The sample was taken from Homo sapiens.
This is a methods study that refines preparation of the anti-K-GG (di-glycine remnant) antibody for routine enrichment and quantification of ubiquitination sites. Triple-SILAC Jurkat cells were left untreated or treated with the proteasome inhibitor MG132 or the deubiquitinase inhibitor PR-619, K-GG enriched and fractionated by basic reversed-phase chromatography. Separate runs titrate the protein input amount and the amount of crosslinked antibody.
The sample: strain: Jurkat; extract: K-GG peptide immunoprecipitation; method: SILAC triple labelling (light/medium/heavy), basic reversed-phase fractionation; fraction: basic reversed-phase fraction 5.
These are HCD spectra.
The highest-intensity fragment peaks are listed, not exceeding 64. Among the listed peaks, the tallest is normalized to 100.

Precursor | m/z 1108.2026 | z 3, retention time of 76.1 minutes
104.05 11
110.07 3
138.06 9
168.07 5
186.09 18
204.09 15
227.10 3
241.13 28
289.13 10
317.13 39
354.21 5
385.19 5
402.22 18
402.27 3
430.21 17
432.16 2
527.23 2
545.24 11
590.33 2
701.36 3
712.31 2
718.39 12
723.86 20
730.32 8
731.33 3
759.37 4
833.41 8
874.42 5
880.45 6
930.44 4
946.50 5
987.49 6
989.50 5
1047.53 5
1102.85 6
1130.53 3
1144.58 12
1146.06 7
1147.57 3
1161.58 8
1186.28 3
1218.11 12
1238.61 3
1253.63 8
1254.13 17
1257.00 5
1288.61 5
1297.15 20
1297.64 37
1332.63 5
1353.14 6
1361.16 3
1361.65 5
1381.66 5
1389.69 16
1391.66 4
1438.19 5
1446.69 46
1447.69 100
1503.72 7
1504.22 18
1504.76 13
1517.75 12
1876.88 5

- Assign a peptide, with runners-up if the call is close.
  GGAMIDGQSAFANETLNKAPGMNTIDQGMAALK
Estimated confidence: 0.99
Next best: none in contention

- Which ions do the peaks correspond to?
  104.05 Imm-M; 186.09 b(3); 289.13 a(4); 317.13 b(4); 354.21 int. KAPG; 402.22 a(5); 402.27 y(4); 430.21 b(5); 432.16 int. DQGM; 527.23 b(6)-H2O; 545.24 b(6); 590.33 y(6); 701.36 y(7)-NH3; 712.31 b(8)-H2O; 718.39 y(7); 723.86 y(14)²⁺; 730.32 b(8); 759.37 y(15)²⁺; 833.41 y(8); 880.45 y(17)²⁺; 930.44 b(19)-NH3²⁺; 946.50 y(9); 987.49 y(19)²⁺; 1144.58 y(22)²⁺; 1161.58 y(11); 1218.11 y(23)²⁺; 1253.63 y(24)²⁺; 1254.13 y(24)²⁺ isotope; 1288.61 y(25)-NH3²⁺; 1297.15 y(25)²⁺; 1297.64 y(25)²⁺ isotope; 1332.63 y(13)-NH3; 1361.16 y(26)²⁺; 1361.65 y(26)²⁺ isotope; 1389.69 y(27)²⁺; 1438.19 y(28)-H2O²⁺; 1446.69 y(14); 1503.72 y(29)²⁺; 1504.22 y(29)²⁺ isotope; 1517.75 y(15); 1876.88 b(19)

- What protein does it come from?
  YTH domain-containing family protein 2 (YTHDF2, Q9Y5A9), residues 161 to 193.

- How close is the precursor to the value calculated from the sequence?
  The computed m/z is 1108.2003; the error is therefore +2.0 ppm.